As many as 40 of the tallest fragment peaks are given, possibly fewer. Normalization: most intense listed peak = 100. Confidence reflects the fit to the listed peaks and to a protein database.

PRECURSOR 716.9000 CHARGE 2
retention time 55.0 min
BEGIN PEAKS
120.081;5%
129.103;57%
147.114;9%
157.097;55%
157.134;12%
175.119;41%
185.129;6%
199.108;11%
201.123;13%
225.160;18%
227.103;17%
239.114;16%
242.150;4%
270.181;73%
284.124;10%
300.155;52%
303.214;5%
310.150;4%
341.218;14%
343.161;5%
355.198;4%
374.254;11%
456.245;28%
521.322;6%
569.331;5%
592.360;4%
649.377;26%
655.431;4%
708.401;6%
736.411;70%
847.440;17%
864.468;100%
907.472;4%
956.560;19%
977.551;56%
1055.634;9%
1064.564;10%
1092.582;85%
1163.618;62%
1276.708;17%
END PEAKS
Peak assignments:
175.119 → y1 +R
303.214 → y2 +K
374.254 → y3 +A
521.322 → y4 +F
592.360 → y5 +A
649.377 → y6 +G
736.411 → y7 +S
864.468 → y8 +Q
977.551 → y9 +I
1092.582 → y10 +D
1163.618 → y11 +A
1276.708 → y12 +L
157.097 → b2 +GV
270.181 → b3 +L
341.218 → b4 +A
456.245 → b5 +D
569.331 → b6 +I
847.440 → y8-NH3
129.103 → a2
157.134 → LA-CO internal
185.129 → LA internal
242.150 → IQ internal
300.155 → LAD internal
120.081 → imm F
Rank 1: GVLADIQSGAFAKR
Estimated confidence: very strong, 99%
Molecular formula: C63H105N19O19 | Error: +1.4 ppm | Explained intensity: 84% | Neutral mass: 1431.785 Da

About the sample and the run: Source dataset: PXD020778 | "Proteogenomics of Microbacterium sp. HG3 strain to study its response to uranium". Organism: Microbacterium sp. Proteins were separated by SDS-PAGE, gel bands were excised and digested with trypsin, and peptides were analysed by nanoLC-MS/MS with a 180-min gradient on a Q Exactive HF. The peptides come from proteins digested with trypsin. Acquisition instrument: Q Exactive HF.